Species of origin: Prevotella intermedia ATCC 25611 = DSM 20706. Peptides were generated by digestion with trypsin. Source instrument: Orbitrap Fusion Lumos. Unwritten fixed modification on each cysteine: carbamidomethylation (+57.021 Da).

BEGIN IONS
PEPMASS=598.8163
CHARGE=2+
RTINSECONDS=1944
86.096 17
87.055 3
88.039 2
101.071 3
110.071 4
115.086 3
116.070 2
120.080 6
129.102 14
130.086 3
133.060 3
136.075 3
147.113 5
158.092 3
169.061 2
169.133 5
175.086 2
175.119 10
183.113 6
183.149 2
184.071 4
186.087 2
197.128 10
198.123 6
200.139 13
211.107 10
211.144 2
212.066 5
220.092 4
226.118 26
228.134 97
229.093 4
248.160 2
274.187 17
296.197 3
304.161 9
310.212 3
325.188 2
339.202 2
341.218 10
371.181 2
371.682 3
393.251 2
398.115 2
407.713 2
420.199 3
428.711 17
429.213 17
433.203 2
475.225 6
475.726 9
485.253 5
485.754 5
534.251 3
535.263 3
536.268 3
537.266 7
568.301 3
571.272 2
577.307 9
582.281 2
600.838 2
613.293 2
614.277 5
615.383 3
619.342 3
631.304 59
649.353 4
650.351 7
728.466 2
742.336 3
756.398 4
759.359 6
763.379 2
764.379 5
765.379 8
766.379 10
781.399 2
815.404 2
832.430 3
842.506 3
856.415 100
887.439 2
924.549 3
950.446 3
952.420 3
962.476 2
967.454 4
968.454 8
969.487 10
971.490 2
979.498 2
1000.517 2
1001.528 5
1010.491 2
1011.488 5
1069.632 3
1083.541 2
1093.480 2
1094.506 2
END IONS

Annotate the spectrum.
imm(L/I): 86.096
imm(N): 87.055
imm(Q): 101.071
y1-NH3: 158.092
y1: 175.119
internal-LP-CO: 183.149
internal-PQ-CO: 198.123
a2: 200.139
b2-NH3: 211.107
internal-LP: 211.144
internal-PQ: 226.118
b2: 228.134
y2: 304.161
internal-NLP: 325.188
internal-LPQ: 339.202
b3: 341.218
y6-H2O 2+: 371.181
y7-NH3 2+: 420.199
y7 2+: 428.711
y7 2+ M+1: 429.213
y3: 433.203
y8 2+: 485.253
y8 2+ M+1: 485.754
y4: 534.251
y5-H2O: 613.293
y5-NH3: 614.277
y5: 631.304
y6-NH3: 742.336
y6: 759.359
y7: 856.415
y9: 1083.541

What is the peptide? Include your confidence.
LNLPQPTEER (99%)
Probably mixed in: KVQNLIIDVR [z=2] - y2 274.187, y5 615.383, y6 728.466, y7 842.506, b8 924.549, y9 1069.632